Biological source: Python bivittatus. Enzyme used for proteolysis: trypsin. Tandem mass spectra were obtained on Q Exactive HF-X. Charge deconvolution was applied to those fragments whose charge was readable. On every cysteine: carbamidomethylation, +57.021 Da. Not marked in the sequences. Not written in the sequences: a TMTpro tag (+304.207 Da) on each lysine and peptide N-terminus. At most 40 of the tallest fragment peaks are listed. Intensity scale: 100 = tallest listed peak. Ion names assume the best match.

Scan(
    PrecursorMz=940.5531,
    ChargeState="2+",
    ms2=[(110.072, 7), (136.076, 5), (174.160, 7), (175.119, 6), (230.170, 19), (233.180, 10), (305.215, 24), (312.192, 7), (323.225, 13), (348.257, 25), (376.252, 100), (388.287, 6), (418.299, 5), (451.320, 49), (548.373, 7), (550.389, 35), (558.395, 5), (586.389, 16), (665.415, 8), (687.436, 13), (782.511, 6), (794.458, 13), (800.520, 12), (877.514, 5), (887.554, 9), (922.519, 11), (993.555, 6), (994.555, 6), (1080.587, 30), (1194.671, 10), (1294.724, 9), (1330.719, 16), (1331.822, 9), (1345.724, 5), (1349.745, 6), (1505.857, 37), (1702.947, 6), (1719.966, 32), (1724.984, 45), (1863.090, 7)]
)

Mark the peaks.
451.32	y1 +K
550.39	y2 +V
665.42	y3 +D
794.46	y4 +E
922.52	y5 +Q
993.56	y6 +A
1080.59	y7 +S
1294.72	y9 +TI
376.25	b1 +A
586.39	b3 +PL
687.44	b4 +T
800.52	b5 +I
887.55	b6 +S
1330.72	b10
782.51	b5-H2O
348.26	a1
558.40	a3
312.19	int PLT
305.22	cleaved tag
994.56	y6 isotope

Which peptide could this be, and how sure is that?
APLTISAQEDVK
Assignment confidence: 0.99

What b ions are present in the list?
b1, b3, b4, b5, b6 and b10.